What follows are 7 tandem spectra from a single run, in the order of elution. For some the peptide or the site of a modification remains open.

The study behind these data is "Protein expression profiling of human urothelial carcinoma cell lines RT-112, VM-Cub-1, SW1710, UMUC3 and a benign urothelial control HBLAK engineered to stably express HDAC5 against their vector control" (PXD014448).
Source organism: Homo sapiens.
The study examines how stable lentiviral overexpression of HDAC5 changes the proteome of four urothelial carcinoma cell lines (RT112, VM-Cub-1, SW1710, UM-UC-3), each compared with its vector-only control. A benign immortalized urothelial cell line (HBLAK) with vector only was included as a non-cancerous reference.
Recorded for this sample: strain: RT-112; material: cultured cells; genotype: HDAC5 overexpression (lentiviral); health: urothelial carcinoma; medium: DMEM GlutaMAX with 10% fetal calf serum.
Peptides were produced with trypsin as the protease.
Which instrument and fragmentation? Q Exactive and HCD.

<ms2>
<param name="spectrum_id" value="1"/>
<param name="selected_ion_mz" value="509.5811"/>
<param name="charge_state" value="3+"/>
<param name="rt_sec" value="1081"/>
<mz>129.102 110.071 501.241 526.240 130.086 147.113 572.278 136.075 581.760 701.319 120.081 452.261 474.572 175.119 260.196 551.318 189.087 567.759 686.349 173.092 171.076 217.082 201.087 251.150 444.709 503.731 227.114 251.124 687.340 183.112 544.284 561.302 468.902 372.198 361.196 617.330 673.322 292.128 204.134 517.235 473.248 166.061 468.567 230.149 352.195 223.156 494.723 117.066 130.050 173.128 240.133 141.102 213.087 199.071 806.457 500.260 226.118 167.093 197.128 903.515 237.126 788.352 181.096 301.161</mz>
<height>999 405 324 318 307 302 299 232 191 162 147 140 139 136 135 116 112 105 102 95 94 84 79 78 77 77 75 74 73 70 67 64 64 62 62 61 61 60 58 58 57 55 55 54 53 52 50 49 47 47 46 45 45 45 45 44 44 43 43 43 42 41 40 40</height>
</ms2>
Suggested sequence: [+57.0215]-SRAEAESWYRSK (uncertain)
Fragment matches:
ion	m/z
a1	117.066
y1-H2O	129.102
y1-NH3	130.086
Imm-Y	136.075
y1	147.113
b4 2+	251.124
b2	301.161
y5-H2O 2+	361.196
b3	372.198
a4	473.248
b4	501.241
a5	544.284
b5	572.278
a6	673.322
b6	701.319
b7	788.352

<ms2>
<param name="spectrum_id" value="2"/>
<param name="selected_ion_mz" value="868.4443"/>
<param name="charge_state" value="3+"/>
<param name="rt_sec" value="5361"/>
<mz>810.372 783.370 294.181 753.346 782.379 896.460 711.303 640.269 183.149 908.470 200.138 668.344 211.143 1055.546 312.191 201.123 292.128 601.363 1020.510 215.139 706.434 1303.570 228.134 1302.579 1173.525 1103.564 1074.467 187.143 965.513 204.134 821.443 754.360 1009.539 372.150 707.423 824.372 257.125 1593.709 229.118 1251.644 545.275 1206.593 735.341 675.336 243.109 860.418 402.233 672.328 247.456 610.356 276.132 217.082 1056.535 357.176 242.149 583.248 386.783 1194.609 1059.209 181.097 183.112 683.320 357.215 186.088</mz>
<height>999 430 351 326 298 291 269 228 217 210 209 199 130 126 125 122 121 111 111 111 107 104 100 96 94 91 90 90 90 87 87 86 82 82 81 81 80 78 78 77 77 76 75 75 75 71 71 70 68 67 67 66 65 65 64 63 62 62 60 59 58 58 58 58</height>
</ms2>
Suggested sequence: [+57.0215]-THTQDAVPLTLGQEFSGYVQQVK (outside chance) / TH[+57.0215]TQDAVPLTLGQEFSGYVQQVK (outside chance)
The fragments leave the site open.
Fragment matches under the best match:
ion	m/z
int. FSG	292.128
int. PLT-H2O	294.181
int. PLT	312.191
y3-NH3	357.215
y5	601.363
int. PLTLGQ	610.356
b5	640.269
b6	711.303
a7	782.379
b7	810.372
y7	821.443
y8	908.470
b9	1020.510
y9	1055.546
b10-H2O	1103.564

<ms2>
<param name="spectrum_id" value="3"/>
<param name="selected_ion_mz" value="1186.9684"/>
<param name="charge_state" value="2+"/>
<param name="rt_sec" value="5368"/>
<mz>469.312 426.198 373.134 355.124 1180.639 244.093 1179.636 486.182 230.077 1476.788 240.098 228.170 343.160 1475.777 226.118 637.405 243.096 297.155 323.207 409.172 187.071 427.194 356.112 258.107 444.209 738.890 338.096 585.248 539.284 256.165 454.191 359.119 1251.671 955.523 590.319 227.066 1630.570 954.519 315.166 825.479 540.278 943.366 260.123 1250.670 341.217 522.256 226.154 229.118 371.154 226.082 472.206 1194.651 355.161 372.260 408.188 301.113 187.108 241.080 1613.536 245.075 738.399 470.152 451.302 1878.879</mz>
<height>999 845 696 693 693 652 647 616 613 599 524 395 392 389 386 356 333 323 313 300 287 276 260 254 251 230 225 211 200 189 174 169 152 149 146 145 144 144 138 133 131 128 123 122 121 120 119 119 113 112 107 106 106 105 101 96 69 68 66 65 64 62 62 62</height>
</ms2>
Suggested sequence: DNLTLWTSENQGDEGDAGEGEN with a sodium ion in place of a proton (+21.982 Da); the site is not settled (uncertain)
Fragment matches:
ion	m/z
b2	230.077
a3	315.166
b3	343.160
b4-H2O	426.198
b4	444.209
y4	470.152
b5-H2O	539.284
y16-NH3	1613.536
y16	1630.570

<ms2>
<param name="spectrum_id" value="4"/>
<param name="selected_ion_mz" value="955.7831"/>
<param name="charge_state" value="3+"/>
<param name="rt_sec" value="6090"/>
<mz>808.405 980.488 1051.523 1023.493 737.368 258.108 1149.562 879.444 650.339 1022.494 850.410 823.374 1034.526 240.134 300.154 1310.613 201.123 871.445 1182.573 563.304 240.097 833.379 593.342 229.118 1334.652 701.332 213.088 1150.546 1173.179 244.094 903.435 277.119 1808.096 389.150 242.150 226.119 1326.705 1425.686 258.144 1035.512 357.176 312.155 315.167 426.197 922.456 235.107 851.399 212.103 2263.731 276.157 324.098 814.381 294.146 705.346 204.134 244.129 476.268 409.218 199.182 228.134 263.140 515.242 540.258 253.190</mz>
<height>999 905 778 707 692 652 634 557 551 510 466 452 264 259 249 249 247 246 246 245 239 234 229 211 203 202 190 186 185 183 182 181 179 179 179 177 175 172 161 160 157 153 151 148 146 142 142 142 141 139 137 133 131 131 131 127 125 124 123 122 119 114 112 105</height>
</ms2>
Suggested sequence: EK[+58.0055]LC[+57.0215]YVALDFEQEMATAASSSSLEK (outside chance)
Fragment matches:
ion	m/z
int. ATA-H2O	226.119
int. ATA	244.129
y2-H2O	258.144
y2	276.157
int. ALD	300.154
int. ATAA	315.167
int. QEM	389.150
b6 2+	426.197
y4	476.268
y5	563.304
y6	650.339
y7	737.368
y8	808.405
b6-H2O	833.379
b6	851.399
y9	879.444
y10	980.488
b8	1035.512
y11	1051.523
b9	1150.546
y12	1182.573

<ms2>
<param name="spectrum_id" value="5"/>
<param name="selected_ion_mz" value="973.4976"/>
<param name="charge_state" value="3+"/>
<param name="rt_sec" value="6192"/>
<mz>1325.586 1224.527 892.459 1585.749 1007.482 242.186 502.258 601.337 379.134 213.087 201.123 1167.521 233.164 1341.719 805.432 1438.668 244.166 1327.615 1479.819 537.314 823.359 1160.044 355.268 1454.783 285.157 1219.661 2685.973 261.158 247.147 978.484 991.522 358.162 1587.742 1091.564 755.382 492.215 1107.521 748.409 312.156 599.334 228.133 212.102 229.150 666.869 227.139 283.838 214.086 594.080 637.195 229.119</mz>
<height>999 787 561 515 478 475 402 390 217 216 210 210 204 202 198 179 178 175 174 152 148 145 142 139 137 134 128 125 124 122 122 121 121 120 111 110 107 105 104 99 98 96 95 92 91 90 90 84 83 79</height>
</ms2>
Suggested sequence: LKIEDITDKYIFITGC[+57.0215]DSGFGNLAAR as its M+1 isotope (secure)
Backbone bonds with an ion: 14 of 25 | Protein match: Dehydrogenase/reductase SDR family member 9 (DHRS9, Q9BPW9) | Protein positions: 22-47 | Organism: Homo sapiens
Fragment matches:
ion	m/z
int. DI-CO	201.123
int. NL	228.133
int. DI	229.119
int. IF-CO	233.164
b2	242.186
int. IF	261.158
int. GNL	285.157
b3	355.268
int. IED	358.162
b5	599.334
y6	601.337
b11 2+	666.869
y7	748.409
y8	805.432
y9	892.459
y10	1007.482
y11	1167.521
b10	1219.661
y12	1224.527
y13	1325.586
y14	1438.668
b12	1479.819
y15	1585.749

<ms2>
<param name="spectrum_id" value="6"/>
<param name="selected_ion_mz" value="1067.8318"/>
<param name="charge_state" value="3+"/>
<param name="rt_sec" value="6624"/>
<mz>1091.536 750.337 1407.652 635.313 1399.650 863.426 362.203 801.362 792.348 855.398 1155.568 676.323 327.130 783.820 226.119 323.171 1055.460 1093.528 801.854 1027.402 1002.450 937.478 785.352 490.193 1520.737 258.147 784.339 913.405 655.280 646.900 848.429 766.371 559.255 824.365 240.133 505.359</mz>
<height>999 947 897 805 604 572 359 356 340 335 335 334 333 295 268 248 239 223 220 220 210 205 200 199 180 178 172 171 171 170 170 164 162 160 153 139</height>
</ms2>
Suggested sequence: VTGEADVEFATHEEAVAAMSKDRANMQHR as its M+1 isotope (uncertain)
Fragment matches:
ion	m/z
b3-H2O	240.133
b3	258.147
b8	801.362
y19 2+	1091.536
y9	1155.568
y25 2+	1407.652

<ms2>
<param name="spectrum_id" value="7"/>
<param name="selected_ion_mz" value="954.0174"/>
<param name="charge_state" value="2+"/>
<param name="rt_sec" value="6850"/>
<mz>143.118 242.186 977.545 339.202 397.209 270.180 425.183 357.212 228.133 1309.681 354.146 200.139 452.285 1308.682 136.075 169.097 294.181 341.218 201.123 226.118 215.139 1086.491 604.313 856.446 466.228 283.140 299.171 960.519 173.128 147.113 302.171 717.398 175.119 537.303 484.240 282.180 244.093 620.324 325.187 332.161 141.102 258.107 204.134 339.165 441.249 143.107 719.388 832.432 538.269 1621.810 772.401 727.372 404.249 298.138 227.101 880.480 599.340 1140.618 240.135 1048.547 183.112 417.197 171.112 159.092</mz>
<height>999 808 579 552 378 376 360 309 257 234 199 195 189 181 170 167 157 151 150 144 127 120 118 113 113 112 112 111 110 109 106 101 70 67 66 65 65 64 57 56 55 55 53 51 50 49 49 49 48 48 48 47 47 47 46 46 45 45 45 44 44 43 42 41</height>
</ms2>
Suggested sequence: [+57.0215]-IVSLEPAYPPVFYLNK (probable)
Error: -2.0 ppm | Backbone bonds with an ion: 9 of 15 | Protein match: Desmoglein-2 (DSG2, Q14126) | Protein positions: 200-215 | Organism: Homo sapiens
Fragment matches:
ion	m/z
Imm-Y	136.075
int. PA-CO	141.102
a1	143.118
y1	147.113
int. PA	169.097
b1	171.112
int. SL-CO	173.128
int. SL-H2O	183.112
int. LN-CO	200.139
int. SL	201.123
int. EP	227.101
int. LN	228.133
a2	242.186
b2	270.180
int. PPV	294.181
int. EPA	298.138
int. PAY	332.161
b3-H2O	339.202
b3	357.212
int. PPVF	441.249
b4-H2O	452.285
y4	537.303
int. FYLN	538.269
b5	599.340
int. PPVFY	604.313
int. PPVFYL	717.398
y7	880.480
y8-NH3	960.519
y8	977.545
y9	1140.618
y11	1308.682
y11 iso1	1309.681